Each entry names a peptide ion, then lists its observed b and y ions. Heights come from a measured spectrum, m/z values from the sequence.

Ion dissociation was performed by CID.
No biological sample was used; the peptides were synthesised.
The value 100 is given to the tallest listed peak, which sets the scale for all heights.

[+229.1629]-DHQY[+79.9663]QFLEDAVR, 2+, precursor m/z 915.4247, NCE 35
(1655.7305, 13%) [b11];
(1556.6620, 4%) [b10];
(1485.6522, 100%) [y11];
(1370.5979, 18%) [b8];
(1348.5933, 2%) [y10];
(1241.5553, 10%) [b7];
(1220.5348, 13%) [y9];
(1128.4713, 10%) [b6];
(981.4029, 8%) [b5];
(977.5051, 7%) [y8];
(853.3443, 9%) [b4];
(849.4465, 11%) [y7];
(828.3688, 9%) [b11++];
(778.8347, 8%) [b10++];
(743.3298, 30%) [y11++];
(702.3781, 11%) [y6];
(685.8026, 3%) [b8++];
(674.8003, 1%) [y10++];
(621.2813, 4%) [b7++];
(610.3146, 8%) [b3];
(589.2940, 12%) [y5];
(564.7393, 6%) [b6++];
(482.2561, 11%) [b2];
(460.2514, 21%) [y4];
(425.2269, 2%) [y7++];
(345.2245, 83%) [y3];
(274.1874, 2%) [y2]

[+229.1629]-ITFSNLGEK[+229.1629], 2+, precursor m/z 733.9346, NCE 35
(1124.6149, 100%) [y8];
(1091.5934, 35%) [b8];
(1023.5672, 42%) [y7];
(962.5508, 12%) [b7];
(905.5294, 32%) [b6];
(876.4988, 53%) [y6];
(792.4453, 38%) [b5];
(789.4668, 25%) [y5];
(678.4024, 19%) [b4];
(675.4238, 26%) [y4];
(591.3704, 22%) [b3];
(562.3398, 60%) [y3];
(505.3183, 12%) [y2];
(444.3019, 28%) [b2];
(376.2757, 45%) [y1];
(343.2543, 43%) [b1]

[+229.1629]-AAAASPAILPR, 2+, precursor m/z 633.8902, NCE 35
(1092.6615, 6%) [b10];
(995.6087, 73%) [b9];
(966.5731, 100%) [y10];
(895.5359, 77%) [y9];
(882.5247, 69%) [b8];
(824.4988, 68%) [y8];
(769.4406, 69%) [b7];
(753.4617, 56%) [y7];
(698.4034, 1%) [b6];
(666.4297, 57%) [y6];
(601.3507, 72%) [b5];
(569.3770, 5%) [y5];
(514.3187, 57%) [b4];
(498.3398, 7%) [y4];
(443.2816, 61%) [b3];
(385.2558, 31%) [y3];
(372.2444, 63%) [b2];
(301.2073, 60%) [b1];
(272.1717, 21%) [y2]

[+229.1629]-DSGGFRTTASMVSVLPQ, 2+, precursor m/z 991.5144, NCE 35
(1738.8995, 38%) [b15];
(1637.8315, 5%) [y16];
(1625.8154, 13%) [b14];
(1526.7471, 3%) [b13];
(1439.7151, 7%) [b12];
(1340.6466, 3%) [b11];
(1209.6061, 1%) [b10];
(1122.5741, 2%) [b9];
(918.4798, 7%) [b16++];
(869.9534, 56%) [b15++];
(849.4417, 1%) [b6];
(813.4114, 100%) [b14++];
(763.8772, 61%) [b13++];
(720.3611, 8%) [b12++];
(670.8270, 4%) [b11++];
(605.3067, 1%) [b10++];
(357.2133, 2%) [y3];
(345.1971, 4%) [b1]

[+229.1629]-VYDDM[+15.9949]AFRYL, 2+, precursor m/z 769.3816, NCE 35
(1209.5245, 16%) [y9];
(1087.4967, 6%) [b7];
(1046.4612, 3%) [y8];
(940.4283, 9%) [b6];
(931.4342, 53%) [y7];
(869.3912, 4%) [b5];
(816.4073, 56%) [y6];
(722.3558, 100%) [b4];
(703.8342, 18%) [b9++];
(669.3719, 4%) [y5];
(622.3026, 25%) [b8++];
(607.3289, 89%) [b3];
(598.3348, 4%) [y4];
(492.3019, 4%) [b2];
(451.2664, 4%) [y3];
(329.2386, 11%) [b1];
(295.1652, 2%) [y2]

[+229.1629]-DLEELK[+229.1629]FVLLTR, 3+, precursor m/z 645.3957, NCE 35
(1432.8452, 2%) [b8];
(1105.7295, 2%) [y7];
(880.5341, 57%) [b11++];
(830.0103, 32%) [b10++];
(829.4504, 45%) [b5];
(795.4951, 82%) [y11++];
(773.4683, 68%) [b9++];
(748.4716, 17%) [y6];
(738.9530, 11%) [y10++];
(716.3664, 100%) [b4];
(674.4317, 40%) [y9++];
(667.3920, 57%) [b7++];
(609.9104, 67%) [y8++];
(601.4032, 21%) [y5];
(593.8578, 71%) [b6++];
(587.3238, 31%) [b3];
(553.3684, 16%) [y7++];
(502.3347, 13%) [y4];
(458.2812, 10%) [b2];
(389.2507, 7%) [y3];
(345.1971, 25%) [b1];
(301.2052, 1%) [y5++];
(276.1666, 5%) [y2]

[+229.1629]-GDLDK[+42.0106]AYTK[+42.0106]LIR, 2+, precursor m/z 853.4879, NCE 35
(1531.8569, 10%) [b11];
(1419.7842, 10%) [y11];
(1418.7728, 9%) [b10];
(1305.6888, 31%) [b9];
(1304.7573, 32%) [y10];
(1191.6732, 13%) [y9];
(1135.5833, 13%) [b8];
(1076.6462, 97%) [y8];
(1034.5356, 16%) [b7];
(906.5407, 17%) [y7];
(871.4723, 21%) [b6];
(835.5036, 13%) [y6];
(800.4352, 17%) [b5];
(710.3958, 1%) [y11++];
(672.4403, 9%) [y5];
(653.3480, 1%) [b9++];
(630.3297, 100%) [b4];
(571.3926, 5%) [y4];
(568.2953, 1%) [b8++];
(515.3027, 8%) [b3];
(436.2398, 2%) [b6++];
(402.2186, 42%) [b2];
(401.2871, 4%) [y3];
(288.2030, 1%) [y2];
(287.1917, 3%) [b1]

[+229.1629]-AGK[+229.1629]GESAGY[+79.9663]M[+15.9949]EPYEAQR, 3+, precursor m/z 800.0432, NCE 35
(1497.5715, 10%) [y12];
(1410.5396, 9%) [y11];
(1359.6710, 2%) [b9];
(1339.5024, 16%) [y10];
(1282.4810, 2%) [y9];
(1112.5054, 36%) [b16++];
(1059.6199, 7%) [b7];
(1049.4612, 22%) [y16++];
(1048.4761, 23%) [b15++];
(1039.4513, 14%) [y8];
(1020.9504, 7%) [y15++];
(1012.9575, 55%) [b14++];
(988.5828, 4%) [b6];
(948.4362, 14%) [b13++];
(901.5507, 14%) [b5];
(892.4159, 16%) [y7];
(866.9045, 3%) [b12++];
(842.3215, 2%) [y14++];
(818.3781, 56%) [b11++];
(813.8107, 2%) [y13++];
(772.5081, 9%) [b4];
(763.3734, 100%) [y6];
(753.8568, 21%) [b10++];
(749.2894, 9%) [y12++];
(715.4867, 8%) [b3];
(705.7734, 9%) [y11++];
(680.3391, 26%) [b9++];
(670.2549, 3%) [y10++];
(666.3206, 29%) [y5];
(641.7441, 4%) [y9++];
(558.8243, 19%) [b8++];
(530.3136, 51%) [b7++];
(520.2293, 1%) [y8++];
(503.2572, 13%) [y4];
(494.7950, 40%) [b6++];
(451.2790, 72%) [b5++];
(386.7577, 10%) [b4++];
(374.2146, 36%) [y3];
(358.2288, 11%) [b2];
(303.1775, 4%) [y2];
(301.2073, 5%) [b1]

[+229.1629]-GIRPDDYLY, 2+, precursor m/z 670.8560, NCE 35
(1159.6309, 5%) [b8];
(1046.5469, 6%) [b7];
(941.4363, 1%) [y7];
(883.4835, 5%) [b6];
(785.3352, 3%) [y6];
(768.4565, 2%) [b5];
(653.4296, 1%) [b4];
(580.3191, 66%) [b8++];
(573.2555, 1%) [y4];
(556.3768, 6%) [b3];
(523.7770, 32%) [b7++];
(442.2454, 100%) [b6++];
(400.2757, 3%) [b2];
(384.7319, 54%) [b5++];
(295.1652, 2%) [y2];
(287.1917, 2%) [b1]

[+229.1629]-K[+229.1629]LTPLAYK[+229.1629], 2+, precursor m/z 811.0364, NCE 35
(1245.7971, 28%) [b7];
(1082.7338, 24%) [b6];
(1034.6448, 51%) [y7];
(1011.6967, 13%) [b5];
(921.5607, 38%) [y6];
(820.5130, 44%) [y5];
(801.5599, 100%) [b3];
(723.4603, 4%) [y4];
(700.5121, 27%) [b2];
(623.4022, 5%) [b7++];
(610.3762, 24%) [y3];
(587.4281, 53%) [b1];
(541.8705, 7%) [b6++];
(539.3391, 29%) [y2];
(517.8260, 3%) [y7++];
(506.3520, 4%) [b5++];
(410.7601, 3%) [y5++];
(376.2757, 31%) [y1]

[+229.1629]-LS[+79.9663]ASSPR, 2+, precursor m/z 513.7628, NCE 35
(852.4066, 5%) [b6];
(755.3538, 10%) [b5];
(684.2712, 5%) [y6];
(668.3218, 12%) [b4];
(581.2897, 12%) [b3];
(517.2729, 3%) [y5];
(446.2358, 100%) [y4];
(359.2037, 69%) [y3];
(343.2543, 22%) [b1];
(342.6393, 63%) [y6++];
(272.1717, 95%) [y2];
(175.1190, 31%) [y1]